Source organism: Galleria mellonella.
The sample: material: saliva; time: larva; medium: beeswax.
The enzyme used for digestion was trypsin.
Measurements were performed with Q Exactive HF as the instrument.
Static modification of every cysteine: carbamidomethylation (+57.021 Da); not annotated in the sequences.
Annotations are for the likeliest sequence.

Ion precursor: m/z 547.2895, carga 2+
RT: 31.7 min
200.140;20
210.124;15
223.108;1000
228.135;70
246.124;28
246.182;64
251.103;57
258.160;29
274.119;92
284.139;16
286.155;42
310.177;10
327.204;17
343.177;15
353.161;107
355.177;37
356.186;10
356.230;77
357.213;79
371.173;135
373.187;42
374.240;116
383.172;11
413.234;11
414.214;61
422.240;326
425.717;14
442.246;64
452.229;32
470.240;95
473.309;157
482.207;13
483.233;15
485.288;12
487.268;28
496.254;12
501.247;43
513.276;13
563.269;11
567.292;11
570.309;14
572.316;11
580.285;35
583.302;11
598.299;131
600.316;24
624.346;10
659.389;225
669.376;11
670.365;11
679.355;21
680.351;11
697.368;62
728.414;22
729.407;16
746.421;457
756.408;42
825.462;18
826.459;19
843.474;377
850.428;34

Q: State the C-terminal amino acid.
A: K, lysine.

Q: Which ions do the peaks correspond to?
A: 246.182 -> y2 +VK | 374.240 -> y3 +Q | 473.309 -> y4 +V | 659.389 -> y5 +W | 746.421 -> y6 +S | 843.474 -> y7 +P | 422.240 -> y7(2+) | 251.103 -> b2 +SY | 356.230 -> y3-H2O | 357.213 -> y3-NH3 | 728.414 -> y6-H2O | 825.462 -> y7-H2O | 413.234 -> y7-H2O(2+) | 223.108 -> a2 | 200.140 -> internal-VQ-CO | 228.135 -> internal-VQ | 246.124 -> internal-SW-CO | 258.160 -> internal-WV-CO | 274.119 -> internal-SW | 286.155 -> internal-WV | 327.204 -> internal-VQV | 353.161 -> internal-PSW-H2O | 355.177 -> internal-SWV-H2O | 371.173 -> internal-PSW | 373.187 -> internal-SWV | 414.214 -> internal-WVQ | 470.240 -> internal-PSWV | 501.247 -> internal-SWVQ | 598.299 -> internal-PSWVQ | 697.368 -> internal-PSWVQV | 826.459 -> y7-H2O+i

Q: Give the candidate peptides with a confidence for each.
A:
#1 SYPSWVQVK | near certain, 99%

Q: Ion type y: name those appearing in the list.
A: y2, y3, y4, y5, y6 and y7.

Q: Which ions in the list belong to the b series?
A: b2.

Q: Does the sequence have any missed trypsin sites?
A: No missed cleavages.